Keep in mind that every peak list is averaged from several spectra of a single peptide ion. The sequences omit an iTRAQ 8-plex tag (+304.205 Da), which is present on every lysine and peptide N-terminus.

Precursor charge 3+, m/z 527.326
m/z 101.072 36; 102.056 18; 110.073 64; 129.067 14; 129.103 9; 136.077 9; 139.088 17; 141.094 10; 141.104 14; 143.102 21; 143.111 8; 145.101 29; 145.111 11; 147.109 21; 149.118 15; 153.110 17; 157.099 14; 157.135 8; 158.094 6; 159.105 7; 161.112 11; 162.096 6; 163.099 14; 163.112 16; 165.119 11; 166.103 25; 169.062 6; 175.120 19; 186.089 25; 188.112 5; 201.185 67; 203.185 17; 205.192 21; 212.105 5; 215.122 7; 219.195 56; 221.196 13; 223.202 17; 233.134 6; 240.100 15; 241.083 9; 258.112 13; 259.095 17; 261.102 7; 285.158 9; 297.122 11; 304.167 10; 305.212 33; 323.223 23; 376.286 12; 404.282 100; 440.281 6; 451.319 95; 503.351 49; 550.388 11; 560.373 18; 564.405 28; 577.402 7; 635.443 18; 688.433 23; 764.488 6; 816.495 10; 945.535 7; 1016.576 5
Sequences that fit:
1. VVGQQEAIK | 0.99
Modifications: only the fixed ones
Formula: C56[13C]14H122N18[15N]2O20
Protein match: Periplasmic nitrate reductase (napA, P33937)
Position in protein: 32-40
Protein's organism: Escherichia coli
Order not fixed by the main ion series: none
Explained peaks:
Imm-Q	101.07
Imm-E	102.06
int(VGQ)	285.16
tag ion	305.21
a1	376.29
b1	404.28
y1	451.32
b2	503.35
b3	560.37
y2	564.41
y3	635.44
b4	688.43
y4	764.49
b5	816.50
b6	945.54
b7	1016.58

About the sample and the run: The sample derives from Escherichia coli. Tandem mass spectra were obtained by HCD.